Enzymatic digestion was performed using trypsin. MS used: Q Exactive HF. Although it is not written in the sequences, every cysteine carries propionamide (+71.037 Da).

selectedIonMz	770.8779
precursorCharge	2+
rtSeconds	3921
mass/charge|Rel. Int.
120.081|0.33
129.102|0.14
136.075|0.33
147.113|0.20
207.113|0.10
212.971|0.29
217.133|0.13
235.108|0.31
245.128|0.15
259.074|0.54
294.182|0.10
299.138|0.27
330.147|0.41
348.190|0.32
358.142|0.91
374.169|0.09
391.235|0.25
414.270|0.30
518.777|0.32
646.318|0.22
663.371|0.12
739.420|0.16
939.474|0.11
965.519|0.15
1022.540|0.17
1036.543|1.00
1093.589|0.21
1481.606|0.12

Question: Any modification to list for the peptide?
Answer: Yes, it is modified: cyclisation to pyroglutamate on the N-terminus and oxidation on M2.

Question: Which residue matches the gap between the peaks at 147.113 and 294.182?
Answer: The gap comes to 147.069. The residue that fits is phenylalanine (F), residue mass 147.068.

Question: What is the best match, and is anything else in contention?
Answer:
#1 (-17.03)-QM(+15.99)VFPFESGKPFK, 0.99

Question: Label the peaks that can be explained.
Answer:
mz,ion
120.081,immonium F
129.102,y1-H2O+
147.113,y1+
217.133,FP-CO internal
245.128,FP internal
259.074,b2+
294.182,y2+
330.147,a3+
358.142,b3+
374.169,PFE internal
391.235,y3+
518.777,y9++
646.318,PFESGK internal
663.371,y6+
1036.543,y9+

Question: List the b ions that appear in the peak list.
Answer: b2 and b3.

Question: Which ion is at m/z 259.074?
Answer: The m/z 259.074 peak is b2+, meaning the first 2 residues (QM), charge 1+.

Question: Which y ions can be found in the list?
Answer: y1, y2, y3, y6 and y9.